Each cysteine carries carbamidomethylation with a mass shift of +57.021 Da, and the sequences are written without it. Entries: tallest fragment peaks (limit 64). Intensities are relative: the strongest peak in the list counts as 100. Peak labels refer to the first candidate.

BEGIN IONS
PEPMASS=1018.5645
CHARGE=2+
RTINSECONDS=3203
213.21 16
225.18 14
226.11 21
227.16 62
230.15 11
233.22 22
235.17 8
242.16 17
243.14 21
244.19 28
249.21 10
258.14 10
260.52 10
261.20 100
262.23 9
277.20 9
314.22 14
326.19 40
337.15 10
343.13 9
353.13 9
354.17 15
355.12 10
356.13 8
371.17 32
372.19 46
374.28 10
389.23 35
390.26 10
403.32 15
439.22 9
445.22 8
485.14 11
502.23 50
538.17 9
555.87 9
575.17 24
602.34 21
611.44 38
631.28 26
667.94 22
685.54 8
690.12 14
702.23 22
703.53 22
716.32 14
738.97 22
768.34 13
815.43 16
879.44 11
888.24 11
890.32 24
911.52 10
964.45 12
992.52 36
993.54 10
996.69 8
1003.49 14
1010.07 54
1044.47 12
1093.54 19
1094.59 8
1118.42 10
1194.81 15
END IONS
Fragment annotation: 389.23 -> y(3)+ +QNK, 502.23 -> y(4)+ +L, 631.28 -> y(5)+ +E, 702.23 -> y(6)+ +A, 815.43 -> y(7)+ +L, 1044.47 -> y(9)+ +TQ, 738.97 -> y(12)++ +RYI, 374.28 -> b(3)+ +LFL, 445.22 -> b(4)+ +A, 716.32 -> b(6)+ +DR, 879.44 -> b(7)+ +Y, 992.52 -> b(8)+ +I, 1093.54 -> b(9)+ +T, 611.44 -> b(10)++ +Q, 371.17 -> y(3)-H2O+, 372.19 -> y(3)-NH3+, 233.22 -> a(2)+, 243.14 -> b(2)-H2O+ or y(2)-H2O+, 261.20 -> y(2)+ or b(2)+, 390.26 -> y(3)+ isotope, 993.54 -> b(8)+ isotope, 1094.59 -> b(9)+ isotope
Proposed sequence: LFLADRYITQLAELQNK
Chance of being right: 99%
Modifications: none; Calculated mass: 2035.1102 Da; Intensity explained: 46%; Protein match: 3-oxo-glucose-6-phosphate:glutamate aminotransferase (ntdA, O07566); Species: Bacillus subtilis; Stretches of unproven order: L1-L3, Q15-K17

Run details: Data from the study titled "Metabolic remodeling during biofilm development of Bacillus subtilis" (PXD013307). Sample from Bacillus subtilis subsp. subtilis NCIB 3610 = ATCC 6051 = DSM 10. Sample details: strain: NCIB 3610; material: pellicle biofilm cells; time: 28 h. The digesting enzyme was trypsin. Fragmentation type: HCD. Fragment m/z values are accurate only to about 0.5.